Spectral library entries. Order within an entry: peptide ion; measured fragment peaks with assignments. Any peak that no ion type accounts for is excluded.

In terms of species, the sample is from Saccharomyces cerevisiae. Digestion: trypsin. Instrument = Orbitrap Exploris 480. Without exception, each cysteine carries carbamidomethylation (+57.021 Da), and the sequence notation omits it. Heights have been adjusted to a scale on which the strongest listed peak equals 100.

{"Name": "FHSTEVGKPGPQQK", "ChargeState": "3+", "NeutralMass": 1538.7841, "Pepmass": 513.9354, "mz": [101.071, 110.071, 120.081, 129.102, 130.087, 147.113, 186.124, 189.087, 257.139, 285.135, 300.120, 318.127, 327.683, 464.910, 500.284, 508.257, 557.307, 602.260, 628.334, 637.326, 654.354, 740.349, 839.471], "intensity": [13, 18, 14, 77, 10, 17, 25, 15, 8, 54, 7, 7, 42, 10, 9, 8, 15, 7, 13, 12, 100, 6, 15], "assignment": ["Q immonium", "H immonium", "F immonium", "y1-18", "y1-17", "y1", "int GK", "int ST", "a2", "b2", "int STE-18", "int STE", "y6^2", "y13^3", "y4", "precursor-17^3", "y5", "b5", "y12^2", "y6-17", "y6", "b7-18", "y8"]}
ID confidence: 0.99

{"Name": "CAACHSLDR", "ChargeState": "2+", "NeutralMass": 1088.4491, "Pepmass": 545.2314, "mz": [110.071, 133.043, 175.119, 204.080, 232.074, 303.112, 314.165, 394.181, 403.232, 429.699, 465.213, 472.247, 490.264, 536.227, 536.720, 627.318, 787.350, 858.387, 929.427], "intensity": [13, 25, 47, 65, 48, 43, 14, 15, 8, 27, 13, 7, 50, 13, 25, 63, 63, 100, 21], "assignment": ["H immonium", "a1", "y1", "a2", "b2", "b3", "y5^2", "y6^2", "y3", "y7^2", "y8^2", "y4-18", "y4", "precursor-18^2", "precursor-17^2", "y5", "y6", "y7", "y8"]}
ID confidence: 0.99